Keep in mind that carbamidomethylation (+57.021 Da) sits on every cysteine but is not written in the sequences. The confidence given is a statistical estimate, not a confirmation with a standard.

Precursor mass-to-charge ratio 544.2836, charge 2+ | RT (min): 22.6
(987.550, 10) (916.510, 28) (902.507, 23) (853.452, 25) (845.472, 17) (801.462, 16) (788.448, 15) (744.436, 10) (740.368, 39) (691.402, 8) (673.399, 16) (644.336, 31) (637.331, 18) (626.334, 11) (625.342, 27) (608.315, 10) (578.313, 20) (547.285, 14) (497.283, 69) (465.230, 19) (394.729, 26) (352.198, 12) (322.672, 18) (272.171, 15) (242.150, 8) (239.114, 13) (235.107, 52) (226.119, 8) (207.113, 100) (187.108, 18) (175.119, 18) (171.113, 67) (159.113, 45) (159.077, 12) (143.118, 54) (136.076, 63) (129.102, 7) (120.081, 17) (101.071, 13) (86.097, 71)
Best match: SFIDQPGAPR 80%; SFLDQPGAPR 5%
Marked peaks for the first candidate:
(987.550, 10)(n/a) (916.510, 28)(n/a) (902.507, 23)(n/a) (853.452, 25)(y(8)) (845.472, 17)(n/a) (801.462, 16)(n/a) (788.448, 15)(n/a) (744.436, 10)(n/a) (740.368, 39)(y(7)) (691.402, 8)(n/a) (673.399, 16)(n/a) (644.336, 31)(n/a) (637.331, 18)(n/a) (626.334, 11)(n/a) (625.342, 27)(y(6)) (608.315, 10)(y(6)-17) (578.313, 20)(n/a) (547.285, 14)(n/a) (497.283, 69)(y(5)) (465.230, 19)(n/a) (394.729, 26)(n/a) (352.198, 12)(n/a) (322.672, 18)(n/a) (272.171, 15)(y(2)) (242.150, 8)(n/a) (239.114, 13)(n/a) (235.107, 52)(b(2)) (226.119, 8)(QP internal) (207.113, 100)(a(2)) (187.108, 18)(n/a) (175.119, 18)(y(1)) (171.113, 67)(n/a) (159.113, 45)(n/a) (159.077, 12)(n/a) (143.118, 54)(n/a) (136.076, 63)(n/a) (129.102, 7)(n/a) (120.081, 17)(imm F) (101.071, 13)(imm Q) (86.097, 71)(imm L/I)
Apparently also in the isolation window: VAAGPLLSSSGK, charge 2, m/z 543.81; its peaks: b(2) 171.113, b(3) 242.150, y(5) 465.230, y(6) 578.313, y(7) 691.402, y(8) 788.448, y(9) 845.472, y(10) 916.510, y(11) 987.550

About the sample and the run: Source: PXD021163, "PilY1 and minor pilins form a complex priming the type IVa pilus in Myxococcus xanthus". The sample is from Myxococcus xanthus DK 1622. The sample: strain: DK1622 derivative. Enzyme used for proteolysis: trypsin. Which instrument? Q Exactive.